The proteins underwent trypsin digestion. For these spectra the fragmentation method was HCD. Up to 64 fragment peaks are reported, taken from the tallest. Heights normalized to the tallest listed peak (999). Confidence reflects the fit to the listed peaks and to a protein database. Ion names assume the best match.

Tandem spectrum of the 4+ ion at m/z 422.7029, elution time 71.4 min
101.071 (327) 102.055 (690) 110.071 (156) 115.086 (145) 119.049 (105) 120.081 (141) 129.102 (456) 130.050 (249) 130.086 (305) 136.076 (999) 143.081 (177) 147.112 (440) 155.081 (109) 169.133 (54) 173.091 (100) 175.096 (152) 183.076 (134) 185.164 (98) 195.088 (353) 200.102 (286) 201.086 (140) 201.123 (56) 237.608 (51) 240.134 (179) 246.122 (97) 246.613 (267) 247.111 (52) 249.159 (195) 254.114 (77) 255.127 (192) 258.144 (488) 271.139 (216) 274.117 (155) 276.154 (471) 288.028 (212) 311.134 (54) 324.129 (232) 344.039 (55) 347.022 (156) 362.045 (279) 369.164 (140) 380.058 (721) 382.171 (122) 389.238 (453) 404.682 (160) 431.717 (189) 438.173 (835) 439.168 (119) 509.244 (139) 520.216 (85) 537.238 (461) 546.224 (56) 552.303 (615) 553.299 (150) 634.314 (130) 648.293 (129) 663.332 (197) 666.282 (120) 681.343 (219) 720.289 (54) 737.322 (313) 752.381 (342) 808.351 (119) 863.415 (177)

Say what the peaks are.
147.112 = y1 +K, 276.154 = y2 +E, 389.238 = y3 +I, 552.303 = y4 +Y, 681.343 = y5 +E, 752.381 = y6 +A, 195.088 = b2 +GH, 324.129 = b3 +E, 438.173 = b4 +N, 537.238 = b5 +V, 666.282 = b6 +E, 737.322 = b7 +A, 369.164 = b7 2+, 808.351 = b8 +A, 404.682 = b8 2+, 129.102 = y1-H2O, 130.086 = y1-NH3, 258.144 = y2-H2O, 663.332 = y5-H2O, 863.415 = y7-NH3, 431.717 = y7-H2O 2+, 520.216 = b5-NH3, 720.289 = b7-NH3, 509.244 = a5, 115.086 = internal AA-CO, 143.081 = internal AA, 173.091 = internal EA-CO, 183.076 = internal EA-H2O, 200.102 = internal AQ, 201.086 = internal EA, 271.139 = internal AAQ, 101.071 = Imm-Q, 102.055 = Imm-E, 110.071 = Imm-H, 136.076 = Imm-Y

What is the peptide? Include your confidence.
GHENVEAAQAEYIEK
Probability: 99%

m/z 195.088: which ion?
m/z 195.088, ion b2, the first 2 residues (GH), charge 1+.

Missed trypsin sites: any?
None were missed.